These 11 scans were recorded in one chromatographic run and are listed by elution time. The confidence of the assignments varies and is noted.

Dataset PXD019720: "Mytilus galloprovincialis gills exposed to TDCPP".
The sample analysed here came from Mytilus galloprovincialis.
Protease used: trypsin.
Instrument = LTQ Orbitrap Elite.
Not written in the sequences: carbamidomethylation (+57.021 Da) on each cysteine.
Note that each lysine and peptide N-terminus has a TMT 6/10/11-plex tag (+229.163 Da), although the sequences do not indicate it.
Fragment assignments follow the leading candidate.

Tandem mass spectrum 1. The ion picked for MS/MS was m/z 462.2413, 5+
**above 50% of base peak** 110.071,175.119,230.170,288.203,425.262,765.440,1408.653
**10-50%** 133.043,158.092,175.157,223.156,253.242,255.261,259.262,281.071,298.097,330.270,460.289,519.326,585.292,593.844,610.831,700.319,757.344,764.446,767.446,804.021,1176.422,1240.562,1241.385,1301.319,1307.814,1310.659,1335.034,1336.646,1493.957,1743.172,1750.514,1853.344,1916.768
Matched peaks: nothing assigned
Top hit: none found

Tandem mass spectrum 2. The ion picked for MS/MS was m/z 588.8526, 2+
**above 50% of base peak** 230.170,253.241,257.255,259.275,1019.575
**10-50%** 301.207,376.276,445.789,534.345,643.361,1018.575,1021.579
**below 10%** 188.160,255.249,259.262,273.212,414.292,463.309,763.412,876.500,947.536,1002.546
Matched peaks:
376.276,y1
463.309,y2
534.345,y3
763.412,y5
876.500,y6
301.207,b1
414.292,b2
643.361,b4
273.212,a1
230.170,cleaved tag
Top hit: ALNDASK [very likely]

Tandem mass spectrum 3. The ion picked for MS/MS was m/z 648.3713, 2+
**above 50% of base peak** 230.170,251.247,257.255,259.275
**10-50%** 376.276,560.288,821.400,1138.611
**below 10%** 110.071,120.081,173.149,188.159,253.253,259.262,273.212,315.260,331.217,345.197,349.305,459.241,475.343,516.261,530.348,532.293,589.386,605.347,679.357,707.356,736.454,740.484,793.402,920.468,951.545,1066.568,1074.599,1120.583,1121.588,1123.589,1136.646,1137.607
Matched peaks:
376.276,y1
475.343,y2
589.386,y3
736.454,y4
951.545,y6
345.197,b1
459.241,b2
560.288,b3
707.356,b4
821.400,b5
920.468,b6
532.293,a3
679.357,a4
793.402,a5
120.081,immonium F
230.170,cleaved tag
Top hit: DNTFNVK [very likely]

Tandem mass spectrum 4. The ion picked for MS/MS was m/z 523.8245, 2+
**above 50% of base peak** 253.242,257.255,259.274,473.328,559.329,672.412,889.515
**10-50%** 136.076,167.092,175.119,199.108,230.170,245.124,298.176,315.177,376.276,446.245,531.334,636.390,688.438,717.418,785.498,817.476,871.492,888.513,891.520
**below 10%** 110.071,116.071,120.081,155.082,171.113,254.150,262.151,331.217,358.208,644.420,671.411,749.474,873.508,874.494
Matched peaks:
175.119,y1
262.151,y2
688.438,y6
446.245,b2
559.329,b3
672.412,b4
785.498,b5
245.124,y2-17
358.208,y3-17
671.411,y6-17
331.217,a1
531.334,a3
644.420,a4
230.170,cleaved tag
Top hit: ESLLLSR [very likely]

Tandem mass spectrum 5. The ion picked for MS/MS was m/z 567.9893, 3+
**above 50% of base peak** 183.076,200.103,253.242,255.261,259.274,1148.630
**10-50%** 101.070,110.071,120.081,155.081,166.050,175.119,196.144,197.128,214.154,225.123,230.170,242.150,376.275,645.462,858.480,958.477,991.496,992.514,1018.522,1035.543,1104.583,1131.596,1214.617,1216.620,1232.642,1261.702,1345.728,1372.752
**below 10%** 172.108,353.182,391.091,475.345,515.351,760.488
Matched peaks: nothing assigned
Top hit: none found

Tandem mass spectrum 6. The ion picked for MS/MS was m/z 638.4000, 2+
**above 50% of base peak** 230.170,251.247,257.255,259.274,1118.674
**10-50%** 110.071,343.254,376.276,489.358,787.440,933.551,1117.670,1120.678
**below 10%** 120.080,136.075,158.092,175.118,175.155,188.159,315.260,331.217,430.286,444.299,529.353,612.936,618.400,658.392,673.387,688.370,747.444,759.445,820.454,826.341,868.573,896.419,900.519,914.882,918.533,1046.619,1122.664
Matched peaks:
376.276,y1
489.358,y2
618.400,y3
747.444,y4
933.551,y6
343.254,b1
430.286,b2
529.353,b3
658.392,b4
787.440,b5
900.519,b6
315.260,a1
759.445,a5
230.170,cleaved tag
Top hit: LSVEEIK [very likely] / LSVEELK [long shot]

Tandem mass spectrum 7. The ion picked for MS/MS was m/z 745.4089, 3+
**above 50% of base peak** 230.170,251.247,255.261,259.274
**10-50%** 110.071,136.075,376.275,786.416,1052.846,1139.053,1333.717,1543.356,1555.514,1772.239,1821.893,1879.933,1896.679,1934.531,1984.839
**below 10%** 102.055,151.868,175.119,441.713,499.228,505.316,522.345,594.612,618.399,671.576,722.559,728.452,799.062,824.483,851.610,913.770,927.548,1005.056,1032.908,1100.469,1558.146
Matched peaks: nothing assigned
Top hit: unknown

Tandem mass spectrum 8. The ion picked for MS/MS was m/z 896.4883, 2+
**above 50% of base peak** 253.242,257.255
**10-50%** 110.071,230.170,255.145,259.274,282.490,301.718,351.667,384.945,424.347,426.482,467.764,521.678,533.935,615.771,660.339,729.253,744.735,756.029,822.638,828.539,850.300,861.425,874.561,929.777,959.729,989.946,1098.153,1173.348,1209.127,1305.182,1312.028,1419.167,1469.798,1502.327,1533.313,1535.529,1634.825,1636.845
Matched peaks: nothing assigned
Top hit: no peptide assigned

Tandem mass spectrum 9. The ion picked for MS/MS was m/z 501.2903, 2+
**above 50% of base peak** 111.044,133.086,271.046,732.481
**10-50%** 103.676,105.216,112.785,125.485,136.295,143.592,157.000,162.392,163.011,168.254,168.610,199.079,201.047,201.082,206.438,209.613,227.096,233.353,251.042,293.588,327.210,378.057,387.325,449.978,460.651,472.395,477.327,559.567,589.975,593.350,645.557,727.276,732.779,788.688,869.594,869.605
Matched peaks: nothing assigned
Top hit: unassigned

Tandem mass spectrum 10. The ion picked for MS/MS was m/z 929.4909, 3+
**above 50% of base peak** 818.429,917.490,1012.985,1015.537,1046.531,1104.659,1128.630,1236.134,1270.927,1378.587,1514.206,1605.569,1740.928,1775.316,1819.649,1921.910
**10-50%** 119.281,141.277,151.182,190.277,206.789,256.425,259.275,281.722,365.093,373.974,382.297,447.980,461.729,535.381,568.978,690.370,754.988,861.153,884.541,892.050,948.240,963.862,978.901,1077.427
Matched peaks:
1015.537,y8
1128.630,y9
1740.928,y14
690.370,b4
818.429,b5
917.490,b6
1046.531,b7
Top hit: MLSEQVEQQDQILTQLQQELR [very likely]

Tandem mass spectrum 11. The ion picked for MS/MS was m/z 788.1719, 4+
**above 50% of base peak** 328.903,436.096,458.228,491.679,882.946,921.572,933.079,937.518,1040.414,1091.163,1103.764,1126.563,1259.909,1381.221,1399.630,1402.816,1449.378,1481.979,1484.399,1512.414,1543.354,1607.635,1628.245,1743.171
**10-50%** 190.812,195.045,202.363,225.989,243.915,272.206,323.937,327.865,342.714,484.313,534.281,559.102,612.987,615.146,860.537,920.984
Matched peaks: nothing assigned
Top hit: not identified